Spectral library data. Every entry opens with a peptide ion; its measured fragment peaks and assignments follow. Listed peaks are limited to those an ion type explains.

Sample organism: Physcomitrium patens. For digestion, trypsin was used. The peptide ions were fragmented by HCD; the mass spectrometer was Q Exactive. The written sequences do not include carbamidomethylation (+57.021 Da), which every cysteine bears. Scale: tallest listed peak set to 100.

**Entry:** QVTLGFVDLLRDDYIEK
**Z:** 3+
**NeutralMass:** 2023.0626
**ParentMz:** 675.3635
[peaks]
791.909(100%) <y13(2+)>, 200.140(77%) <a2>
669.357(68%) <prec-H2O(3+)>, 898.978(50%) <y15(2+)>
258.143(49%) <y2-H2O>, 129.103(44%) <y1-H2O>
276.155(34%) <y2>, 147.113(33%) <y1>
120.081(29%) <immonium F>, 809.414(28%) <b14-H2O(2+)>
210.124(24%) <b2-H2O>, 136.076(23%) <immonium Y>
130.086(22%) <y1-NH3>, 228.135(21%) <b2>
763.898(19%) <y12(2+) M+1>, 848.463(18%) <y14(2+)>
272.160(16%) <internal-TLG>, 211.108(15%) <b2-NH3>
930.983(15%) <b16-NH3(2+)>, 552.302(14%) <y4>
763.403(12%) <y12(2+)>, 865.966(12%) <b15-H2O(2+)>
101.072(12%) <a1>, 640.328(12%) <y10(2+)>
312.154(11%) <b3-NH3>, 311.173(11%) <b3-H2O>
329.183(10%) <b3>
//
Certainty: almost certain

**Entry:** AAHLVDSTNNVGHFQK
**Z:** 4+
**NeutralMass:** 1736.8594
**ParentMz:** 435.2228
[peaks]
110.071(100%) <immonium H>, 280.140(82%) <b3>
147.112(73%) <y1>, 129.102(71%) <y1-H2O>
120.081(62%) <immonium F>, 616.318(53%) <y5>
393.222(52%) <b4>, 607.318(46%) <b6>
308.661(34%) <y5(2+)>, 115.086(33%) <a2>
472.242(29%) <y8(2+)>, 492.292(29%) <b5>
422.237(27%) <y3>, 130.086(25%) <y1-NH3>
//
Certainty: almost certain

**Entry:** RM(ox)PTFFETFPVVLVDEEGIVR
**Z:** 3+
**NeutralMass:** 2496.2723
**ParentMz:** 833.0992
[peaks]
120.081(100%) <immonium F>, 916.473(42%) <y8>
1324.743(40%) <y12>, 817.404(35%) <y7>
197.128(35%) <internal-PV>, 1029.557(34%) <y9>
1173.541(33%) <b9>, 169.133(31%) <internal-PV-CO>
1128.630(27%) <y10>, 296.196(21%) <internal-PVV>
702.376(20%) <y6>, 1008.461(19%) <b8-H2O>
1026.471(18%) <b8>, 649.313(14%) <b5>
1109.542(13%) <b9-CH4SO>, 504.732(13%) <b8-H2O(2+)>
578.268(12%) <b9-H2O(2+)>, 175.118(12%) <y1>
444.292(12%) <y4>, 796.380(10%) <b6>
513.738(10%) <b8(2+)>, 925.420(10%) <b7>
1145.546(9%) <a9>, 573.338(8%) <y5>
635.797(7%) <b10(2+)>, 1227.689(7%) <y11>
409.280(7%) <internal-PVVL>, 185.164(6%) <internal-VL-CO>
102.055(6%) <immonium E>, 213.159(6%) <internal-VL>
274.186(5%) <y2>, 587.274(5%) <b9(2+)>
962.470(5%) <b8-CH4SO>, 245.096(5%) <internal-M(ox)P>
662.879(5%) <y12(2+)>, 277.117(5%) <internal-FE>
685.333(4%) <b11(2+)>
//
Certainty: almost certain